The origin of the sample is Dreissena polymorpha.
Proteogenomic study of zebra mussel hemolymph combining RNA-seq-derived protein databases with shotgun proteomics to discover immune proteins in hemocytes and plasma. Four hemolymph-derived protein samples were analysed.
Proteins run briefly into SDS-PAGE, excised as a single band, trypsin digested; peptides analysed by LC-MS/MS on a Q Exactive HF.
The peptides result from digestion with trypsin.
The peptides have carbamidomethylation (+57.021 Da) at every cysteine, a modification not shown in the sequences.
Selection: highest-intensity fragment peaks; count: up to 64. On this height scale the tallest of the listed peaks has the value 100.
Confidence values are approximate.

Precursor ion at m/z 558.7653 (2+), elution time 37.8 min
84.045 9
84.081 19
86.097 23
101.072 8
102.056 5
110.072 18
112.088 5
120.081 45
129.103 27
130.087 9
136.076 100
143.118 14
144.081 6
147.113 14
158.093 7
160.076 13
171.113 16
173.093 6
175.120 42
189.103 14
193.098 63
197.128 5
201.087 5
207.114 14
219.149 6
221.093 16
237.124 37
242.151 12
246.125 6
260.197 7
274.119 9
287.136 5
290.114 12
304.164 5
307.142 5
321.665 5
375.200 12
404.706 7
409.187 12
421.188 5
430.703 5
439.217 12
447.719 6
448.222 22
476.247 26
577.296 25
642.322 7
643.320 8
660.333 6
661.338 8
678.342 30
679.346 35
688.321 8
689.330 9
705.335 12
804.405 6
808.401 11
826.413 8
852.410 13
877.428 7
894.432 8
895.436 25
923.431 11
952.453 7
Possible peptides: {"TYGLENEYK": "probable, 90%"}
Theoretical neutral mass: 1115.5135 Da
Matched intensity: 28%
Bond coverage: 3 of 8
Taxon: Dreissena polymorpha
Neutral mass: 1115.516 Da
Annotated peaks:
mz,ion
136.076,imm. Y
237.124,a2
129.103,y1-H2O
86.097,imm. L/I
84.081,imm. K-NH3
147.113,y1
852.410,y7
439.217,y3
130.087,y1-NH3
84.045,imm. E-H2O
102.056,imm. E
Probable co-eluting peptide: GLAAVGNINCK (2+, m/z 558.80): b2 171.113, b3 242.151, y2 307.142, y3 421.188, y6 705.335, y7 804.405